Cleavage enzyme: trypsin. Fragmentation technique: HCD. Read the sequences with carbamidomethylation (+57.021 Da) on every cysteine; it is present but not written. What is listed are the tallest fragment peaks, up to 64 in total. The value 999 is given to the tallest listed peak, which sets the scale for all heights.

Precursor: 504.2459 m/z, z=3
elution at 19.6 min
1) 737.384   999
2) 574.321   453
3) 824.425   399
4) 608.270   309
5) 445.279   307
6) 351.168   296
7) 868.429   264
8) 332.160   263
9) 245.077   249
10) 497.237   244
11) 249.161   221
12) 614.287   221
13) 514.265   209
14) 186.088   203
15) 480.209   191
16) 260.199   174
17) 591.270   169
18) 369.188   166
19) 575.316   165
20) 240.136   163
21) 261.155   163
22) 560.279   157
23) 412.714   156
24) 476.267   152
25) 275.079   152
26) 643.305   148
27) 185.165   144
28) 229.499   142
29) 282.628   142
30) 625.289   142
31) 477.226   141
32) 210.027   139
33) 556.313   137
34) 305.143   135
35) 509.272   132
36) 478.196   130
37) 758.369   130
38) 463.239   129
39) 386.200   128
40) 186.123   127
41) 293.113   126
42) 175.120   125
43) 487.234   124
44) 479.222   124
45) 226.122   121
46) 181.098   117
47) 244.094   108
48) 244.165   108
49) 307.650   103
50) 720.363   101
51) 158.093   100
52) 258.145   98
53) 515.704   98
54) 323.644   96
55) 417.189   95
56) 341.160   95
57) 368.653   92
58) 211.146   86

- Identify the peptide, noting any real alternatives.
  1. EKEQQMYENALK (0.99)

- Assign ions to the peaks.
  * 737.38 = y(6)
* 574.32 = y(5)
* 445.28 = y(4)
* 868.43 = y(7)
* 497.24 = b(4)-H2O
* 514.27 = internal-KEQQ
* 260.20 = y(2)
* 240.14 = b(2)-H2O
* 643.31 = b(5)
* 625.29 = b(5)-H2O
* 556.31 = y(5)-H2O
* 478.20 = internal-YENA
* 720.36 = y(6)-NH3
* 258.15 = b(2)

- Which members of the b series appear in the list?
  b2 and b5.

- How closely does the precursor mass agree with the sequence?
  That is an error of +1.7 ppm, since the calculated m/z is 504.2451.

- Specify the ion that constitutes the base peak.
  m/z 737.384, ion y(6), the last 6 residues (YENALK), charge 1+.

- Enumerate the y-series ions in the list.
  y2, y4, y5, y6 and y7.